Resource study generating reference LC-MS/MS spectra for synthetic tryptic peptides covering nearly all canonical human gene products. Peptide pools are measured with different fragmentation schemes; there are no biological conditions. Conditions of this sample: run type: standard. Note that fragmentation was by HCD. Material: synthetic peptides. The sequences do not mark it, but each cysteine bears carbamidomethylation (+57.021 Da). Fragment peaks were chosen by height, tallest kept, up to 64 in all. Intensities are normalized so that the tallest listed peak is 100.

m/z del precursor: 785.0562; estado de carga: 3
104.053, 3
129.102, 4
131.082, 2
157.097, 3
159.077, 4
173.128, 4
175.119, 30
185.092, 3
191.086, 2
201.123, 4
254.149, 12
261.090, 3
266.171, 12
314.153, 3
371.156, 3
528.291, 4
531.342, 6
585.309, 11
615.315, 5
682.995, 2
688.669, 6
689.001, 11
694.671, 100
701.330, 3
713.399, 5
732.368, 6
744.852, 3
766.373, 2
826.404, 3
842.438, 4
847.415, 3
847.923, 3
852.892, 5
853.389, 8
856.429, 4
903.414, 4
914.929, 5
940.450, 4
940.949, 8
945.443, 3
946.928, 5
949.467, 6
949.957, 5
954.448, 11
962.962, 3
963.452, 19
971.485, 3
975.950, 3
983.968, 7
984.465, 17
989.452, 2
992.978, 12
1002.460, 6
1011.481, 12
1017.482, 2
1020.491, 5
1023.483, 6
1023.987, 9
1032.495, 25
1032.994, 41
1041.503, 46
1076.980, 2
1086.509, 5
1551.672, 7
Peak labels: 131.082 a2; 157.097 internal PS-28; 159.077 b2; 173.128 internal SL-28; 175.119 y1; 185.092 internal PS; 201.123 internal SL; 254.149 b3-18; 266.171 y4^2; 371.156 internal PSGE; 531.342 y4; 615.315 y12^2; 694.671 y19^3; 732.368 y20^3; 847.923 y15-17^2; 856.429 y15^2; 940.450 y17-18^2; 940.949 y17-17^2; 949.467 y17^2; 983.968 y18-18^2; 984.465 y18-17^2; 992.978 y18^2; 1032.495 y19-18^2; 1032.994 y19-17^2; 1041.503 y19^2
Proposed peptide: GTIPSGEYYRPAPSSSGDSLRR
Assignment confidence: fairly confident
Modifications: none | Molecular formula: C100H157N31O35 | Share of listed intensity explained: 65% | Neutral mass: 2352.147 Da | Order not shown by the fragments: G1-T2, G6-E7, Y8-R10, P11-D18, S19-R21